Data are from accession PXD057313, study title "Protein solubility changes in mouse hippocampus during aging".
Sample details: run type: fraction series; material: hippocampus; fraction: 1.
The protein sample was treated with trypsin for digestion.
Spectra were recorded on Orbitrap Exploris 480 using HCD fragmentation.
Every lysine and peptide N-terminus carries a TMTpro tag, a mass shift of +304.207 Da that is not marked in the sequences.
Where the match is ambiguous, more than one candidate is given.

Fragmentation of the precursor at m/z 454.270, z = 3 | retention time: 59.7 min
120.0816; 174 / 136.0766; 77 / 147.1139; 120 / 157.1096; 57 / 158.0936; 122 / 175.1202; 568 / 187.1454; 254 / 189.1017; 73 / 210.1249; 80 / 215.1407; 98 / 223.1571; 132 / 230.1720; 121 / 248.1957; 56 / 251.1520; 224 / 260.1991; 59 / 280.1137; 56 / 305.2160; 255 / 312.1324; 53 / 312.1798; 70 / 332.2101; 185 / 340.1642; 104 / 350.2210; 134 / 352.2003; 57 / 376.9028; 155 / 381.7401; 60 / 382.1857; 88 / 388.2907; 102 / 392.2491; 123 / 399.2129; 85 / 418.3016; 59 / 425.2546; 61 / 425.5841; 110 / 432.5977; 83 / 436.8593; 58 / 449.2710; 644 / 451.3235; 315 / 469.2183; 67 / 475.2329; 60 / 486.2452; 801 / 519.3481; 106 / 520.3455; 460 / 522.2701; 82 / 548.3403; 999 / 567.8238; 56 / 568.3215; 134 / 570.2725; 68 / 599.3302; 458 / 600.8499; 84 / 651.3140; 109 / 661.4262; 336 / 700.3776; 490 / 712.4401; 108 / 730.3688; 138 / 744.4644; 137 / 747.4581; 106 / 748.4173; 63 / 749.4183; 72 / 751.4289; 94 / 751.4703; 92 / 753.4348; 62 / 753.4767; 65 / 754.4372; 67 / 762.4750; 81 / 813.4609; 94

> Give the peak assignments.
175.12: y1, 312.18: y2, 399.21: y3, 486.25: y4, 599.33: y5, 700.38: y6, 813.46: y7, 392.25: b1, 449.27: b2, 548.34: b3, 661.43: b4, 762.48: b5, 157.11: y1-H2O, 158.09: y1-NH3, 382.19: y3-NH3, 469.22: y4-NH3, 744.46: b5-H2O, 520.35: a3, 187.15: int LT-CO, 215.14: int LT, 312.13: int SSH, 305.22: cleaved tag

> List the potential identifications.
SGVLTLSSHR [secure]

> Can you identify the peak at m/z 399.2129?
mz=399.2129; ion=y3; description=the last 3 residues (SHR), charge 1+

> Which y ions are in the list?
y1, y2, y3, y4, y5, y6 and y7.